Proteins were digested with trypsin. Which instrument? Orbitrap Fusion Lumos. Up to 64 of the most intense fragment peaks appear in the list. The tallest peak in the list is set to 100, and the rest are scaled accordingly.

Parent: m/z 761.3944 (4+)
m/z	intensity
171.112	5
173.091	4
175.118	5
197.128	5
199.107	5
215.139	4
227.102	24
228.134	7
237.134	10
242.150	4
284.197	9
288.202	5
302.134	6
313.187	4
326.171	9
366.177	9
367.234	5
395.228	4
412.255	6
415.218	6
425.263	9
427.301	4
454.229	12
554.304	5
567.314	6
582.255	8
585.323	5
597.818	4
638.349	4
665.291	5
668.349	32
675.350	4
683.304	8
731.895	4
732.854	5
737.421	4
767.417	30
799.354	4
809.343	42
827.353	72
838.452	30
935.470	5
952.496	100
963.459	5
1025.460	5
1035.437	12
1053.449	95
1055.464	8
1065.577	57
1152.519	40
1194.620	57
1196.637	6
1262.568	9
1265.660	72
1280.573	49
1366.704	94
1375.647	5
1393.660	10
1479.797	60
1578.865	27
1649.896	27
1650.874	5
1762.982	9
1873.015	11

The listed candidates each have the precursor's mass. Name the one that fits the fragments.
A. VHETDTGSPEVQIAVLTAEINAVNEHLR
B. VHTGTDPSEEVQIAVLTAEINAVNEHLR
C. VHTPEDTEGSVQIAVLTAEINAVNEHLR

Pick A, VHETDTGSPEVQIAVLTAEINAVNEHLR.

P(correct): 0.98
Fragment assignments:
  952.496 y_8
  1053.449 b_10
  1366.704 y_12
  1265.660 y_11
  827.353 b_8
  1479.797 y_13
  1065.577 y_9
  1194.620 y_10
  1280.573 b_12
  809.343 b_8-H2O
  1152.519 b_11
  668.349 y_5
  767.417 y_6
  838.452 y_7
  1649.896 y_15
  1578.865 y_14
  227.102 int. PE
  1035.437 b_10-H2O
  454.229 int. PEVQ
  1873.015 y_17-H2O
  1393.660 b_13
  237.134 b_2
  1762.982 y_16
  425.263 y_3
  366.177 b_3
  284.197 int. IAV
  326.171 int. PEV
  1262.568 b_12-H2O
  683.304 b_6
  582.255 b_5
  228.134 int. VQ
  302.134 int. TAE
  415.218 int. LTAE
  567.314 int. PEVQI
  412.255 int. VQIA
  1025.460 a_10
  732.854 b_14++
  935.470 y_8-NH3
  171.112 int. AV
  175.118 y_1
  554.304 y_4
  665.291 b_6-H2O
  288.202 y_2
  1375.647 b_13-H2O
  199.107 int. PE-CO
  197.128 int. LT-H2O
  597.818 y_10++
  675.350 y_12-NH3++
  731.895 y_13-NH3++
  215.139 int. LT
  173.091 int. TA
  242.150 int. QI
  799.354 a_8
  638.349 int. PEVQIA
  313.187 int. QIA